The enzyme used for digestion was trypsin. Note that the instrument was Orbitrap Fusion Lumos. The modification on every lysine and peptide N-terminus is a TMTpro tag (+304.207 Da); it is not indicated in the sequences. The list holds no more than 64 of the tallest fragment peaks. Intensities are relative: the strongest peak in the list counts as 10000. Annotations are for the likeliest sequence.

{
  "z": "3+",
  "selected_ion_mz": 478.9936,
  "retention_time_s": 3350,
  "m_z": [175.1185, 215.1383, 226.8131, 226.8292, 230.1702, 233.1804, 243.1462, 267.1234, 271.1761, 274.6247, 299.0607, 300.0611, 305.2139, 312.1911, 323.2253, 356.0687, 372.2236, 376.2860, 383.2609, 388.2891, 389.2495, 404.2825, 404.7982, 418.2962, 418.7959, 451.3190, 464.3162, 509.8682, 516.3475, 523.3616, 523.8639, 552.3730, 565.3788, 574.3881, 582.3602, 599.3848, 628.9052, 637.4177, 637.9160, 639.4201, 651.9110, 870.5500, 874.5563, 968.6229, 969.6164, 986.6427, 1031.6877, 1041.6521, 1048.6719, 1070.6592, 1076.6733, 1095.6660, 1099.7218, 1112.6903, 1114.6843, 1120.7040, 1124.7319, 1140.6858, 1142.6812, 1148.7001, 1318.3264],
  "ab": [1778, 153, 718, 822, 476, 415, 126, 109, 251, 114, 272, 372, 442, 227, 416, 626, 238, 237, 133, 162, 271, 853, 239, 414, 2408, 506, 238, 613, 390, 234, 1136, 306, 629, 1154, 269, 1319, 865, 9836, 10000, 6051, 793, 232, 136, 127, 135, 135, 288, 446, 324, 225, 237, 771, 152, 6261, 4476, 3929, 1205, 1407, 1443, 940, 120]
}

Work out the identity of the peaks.
175.12: y1; 271.18: y2-17; 305.21: whole tag; 372.22: y3-17; 376.29: a1; 389.25: y3; 404.28: b1; 418.80: b2^2+; 516.35: y6^2+; 523.86: b4^2+; 565.38: b5-18^2+; 574.39: b5^2+; 582.36: y5-17; 599.38: y5; 1031.69: y6

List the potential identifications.
VKPITLR (98%)